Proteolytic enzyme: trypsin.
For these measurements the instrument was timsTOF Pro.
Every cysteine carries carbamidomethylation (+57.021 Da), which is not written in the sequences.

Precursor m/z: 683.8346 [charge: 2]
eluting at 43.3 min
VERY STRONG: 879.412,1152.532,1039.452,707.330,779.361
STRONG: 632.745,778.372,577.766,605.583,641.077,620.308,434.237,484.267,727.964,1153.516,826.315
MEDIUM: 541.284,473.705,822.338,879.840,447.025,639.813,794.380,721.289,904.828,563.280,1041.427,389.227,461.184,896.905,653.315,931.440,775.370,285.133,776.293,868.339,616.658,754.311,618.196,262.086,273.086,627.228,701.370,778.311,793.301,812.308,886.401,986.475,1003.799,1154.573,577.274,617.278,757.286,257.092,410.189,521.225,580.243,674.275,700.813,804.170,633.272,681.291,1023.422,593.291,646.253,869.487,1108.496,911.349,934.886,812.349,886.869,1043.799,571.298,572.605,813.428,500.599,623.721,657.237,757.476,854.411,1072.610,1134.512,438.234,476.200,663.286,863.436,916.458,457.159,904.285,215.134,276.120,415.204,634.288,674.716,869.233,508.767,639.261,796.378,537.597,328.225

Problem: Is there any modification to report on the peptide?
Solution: The answer is no.

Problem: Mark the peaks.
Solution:
- y(3), 434.237
- y(4), 563.280
- y(5), 620.308
- y(6), 707.330
- y(7), 778.372
- y(8), 879.412
- y(9), 1039.452
- y(10), 1152.532
- b(3), 328.225
- y(10)-H2O, 1134.512
- b(5)-H2O, 571.298

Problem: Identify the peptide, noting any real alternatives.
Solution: TIICTASGEWTK
Match probability: 99%

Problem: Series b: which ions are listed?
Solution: b3.

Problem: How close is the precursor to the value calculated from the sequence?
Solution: Calc. m/z 683.8372, error -3.8 ppm.